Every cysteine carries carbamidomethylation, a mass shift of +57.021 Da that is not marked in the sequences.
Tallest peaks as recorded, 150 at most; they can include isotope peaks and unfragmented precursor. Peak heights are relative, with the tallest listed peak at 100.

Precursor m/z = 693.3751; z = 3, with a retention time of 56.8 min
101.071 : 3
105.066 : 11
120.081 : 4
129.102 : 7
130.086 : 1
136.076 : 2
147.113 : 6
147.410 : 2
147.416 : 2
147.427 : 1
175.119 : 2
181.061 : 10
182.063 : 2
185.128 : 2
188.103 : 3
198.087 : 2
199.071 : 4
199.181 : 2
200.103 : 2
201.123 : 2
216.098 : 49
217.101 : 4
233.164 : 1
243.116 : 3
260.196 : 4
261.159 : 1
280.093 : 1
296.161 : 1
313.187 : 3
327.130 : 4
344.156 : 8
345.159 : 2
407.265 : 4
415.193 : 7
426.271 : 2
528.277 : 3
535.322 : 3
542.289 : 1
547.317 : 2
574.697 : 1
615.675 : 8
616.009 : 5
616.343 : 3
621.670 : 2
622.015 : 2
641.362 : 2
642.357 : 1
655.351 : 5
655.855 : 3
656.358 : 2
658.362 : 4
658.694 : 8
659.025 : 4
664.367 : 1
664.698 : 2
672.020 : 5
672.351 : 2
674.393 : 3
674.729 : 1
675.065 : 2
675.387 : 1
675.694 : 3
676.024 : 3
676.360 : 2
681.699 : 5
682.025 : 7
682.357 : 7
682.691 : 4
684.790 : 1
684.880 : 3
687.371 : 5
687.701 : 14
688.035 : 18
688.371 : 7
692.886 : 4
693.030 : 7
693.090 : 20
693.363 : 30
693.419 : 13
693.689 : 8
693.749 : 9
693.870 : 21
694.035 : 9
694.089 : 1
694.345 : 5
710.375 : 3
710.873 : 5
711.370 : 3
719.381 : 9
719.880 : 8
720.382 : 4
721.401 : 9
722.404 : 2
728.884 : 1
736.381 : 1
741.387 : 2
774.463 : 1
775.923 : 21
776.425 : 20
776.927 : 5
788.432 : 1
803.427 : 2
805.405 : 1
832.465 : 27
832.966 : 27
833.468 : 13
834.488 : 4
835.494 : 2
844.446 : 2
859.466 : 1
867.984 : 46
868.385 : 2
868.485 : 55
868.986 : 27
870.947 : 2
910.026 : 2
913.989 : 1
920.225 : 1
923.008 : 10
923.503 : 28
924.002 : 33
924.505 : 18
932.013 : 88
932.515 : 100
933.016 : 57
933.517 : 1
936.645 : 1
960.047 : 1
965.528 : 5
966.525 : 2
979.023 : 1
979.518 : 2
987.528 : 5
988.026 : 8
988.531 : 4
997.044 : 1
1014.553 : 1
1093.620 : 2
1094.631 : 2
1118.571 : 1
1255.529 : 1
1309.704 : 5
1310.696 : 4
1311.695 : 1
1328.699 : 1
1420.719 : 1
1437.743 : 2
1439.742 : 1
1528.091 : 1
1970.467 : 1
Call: SQQALLQSEKMLWQFLK [99%]
PTMs: none
Chemical formula: C95H152N24O26S
Calculated monoisotopic mass: 2077.1030 Da
Bond coverage: 15 of 16
Precursor neutral mass: 2077.103 Da
Annotation: y15^2 13C 932.515, y15^2 932.013, y15^2 13C2 933.016, y14^2 13C 868.485, b2 216.098, y14^2 867.984, y15-17^2 13C 924.002, y15-17^2 923.503, y13^2 832.465, y13^2 13C 832.966, y14^2 13C2 868.986, y12^2 775.923, y12^2 13C 776.425, precursor-17^3 13C 688.035, y15-17^2 13C2 924.505, precursor-17^3 687.701, y13^2 13C2 833.468, y15-18^2 923.008, y11^2 719.381, y5 721.401, b3 344.156, y11^2 13C 719.880, y16-17^2 13C 988.026, b4 415.193, y1-18 129.102, precursor-17^3 13C2 688.371, y1 147.113, y10^2 655.351, y12^2 13C2 776.927, precursor-18^3 687.371, y16-17^2 987.528, y11-17^2 710.873, y10 1309.704, y7 965.528, y16-17^2 13C2 988.531, b3-17 327.130, Imm-F 120.081, b2-17 199.071, y11^2 13C2 720.382, y2 260.196, y3 407.265, b2 13C 217.101, y6 834.488, y10 13C 1310.696, y11-17^2 13C 711.370, Imm-Q 101.071, y10^2 13C 655.855, b5 528.277, QAL internal 313.187, y11-18^2 710.375, y4 535.322, a2 188.103, y16^3 13C 664.698, y8 13C 1094.631, y8 1093.620, QA internal 200.103, y11 1437.743, y7 13C 966.525, b6 641.362, y6 13C 835.494, b2-18 198.087, AL internal 185.128, b3 13C 345.159, y10^2 13C2 656.358, y5 13C 722.404, y8^2 547.317, QALL internal 426.271, y14-17^2 859.466, y15^2 13C3 933.517, y1-17 130.086, y11-17 1420.719, y10 13C2 1311.695, y16^3 664.367, FL internal 261.159, FL-28 internal 233.164

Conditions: Sample conditions: run type: standard. The experiment used HCD for fragmentation. No biological sample was used; the peptides were synthesised.